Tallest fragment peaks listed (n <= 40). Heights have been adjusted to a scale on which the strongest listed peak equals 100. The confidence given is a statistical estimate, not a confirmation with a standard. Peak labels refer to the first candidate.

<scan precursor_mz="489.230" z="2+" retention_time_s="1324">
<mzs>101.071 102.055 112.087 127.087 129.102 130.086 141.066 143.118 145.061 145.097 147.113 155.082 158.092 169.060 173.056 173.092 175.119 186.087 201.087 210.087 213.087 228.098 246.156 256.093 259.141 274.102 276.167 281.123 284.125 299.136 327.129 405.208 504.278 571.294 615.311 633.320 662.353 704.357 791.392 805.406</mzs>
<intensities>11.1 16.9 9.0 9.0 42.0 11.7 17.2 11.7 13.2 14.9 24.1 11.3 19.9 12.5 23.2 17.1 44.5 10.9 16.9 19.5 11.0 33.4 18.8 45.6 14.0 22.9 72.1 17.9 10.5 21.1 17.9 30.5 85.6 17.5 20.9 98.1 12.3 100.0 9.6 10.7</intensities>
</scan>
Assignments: immonium E (102.055) | immonium R-NH3 (112.087) | a2 (145.061) | internal TA-CO (145.097) | internal TA-H2O (155.082) | y1-NH3 (158.092) | b2 (173.056) | internal TA (173.092) | y1 (175.119) | internal AE (201.087) | b3-H2O (256.093) | y2-NH3 (259.141) | b3 (274.102) | y2 (276.167) | b4-H2O (327.129) | y3 (405.208) | y4 (504.278) | y5-H2O (615.311) | y5 (633.320) | y6 (704.357) | y7 (805.406)
Likeliest peptide: DGTAEVETR [0.99]
Molecular formula: C38H64N12O18
Monoisotopic mass: 976.4462 Da
Bond coverage: 7 of 8
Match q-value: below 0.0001
Protein match: Transcription factor IIIB 50 kDa subunit (BRF2, Q9HAW0)
Location: 314-322
Measured neutral mass: 976.445 Da
Order not shown by the fragments: D1-G2

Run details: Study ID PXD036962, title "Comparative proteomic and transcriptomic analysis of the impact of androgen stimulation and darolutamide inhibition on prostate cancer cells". Species: Homo sapiens. Digestion: trypsin. Acquired on Q Exactive Plus with HCD.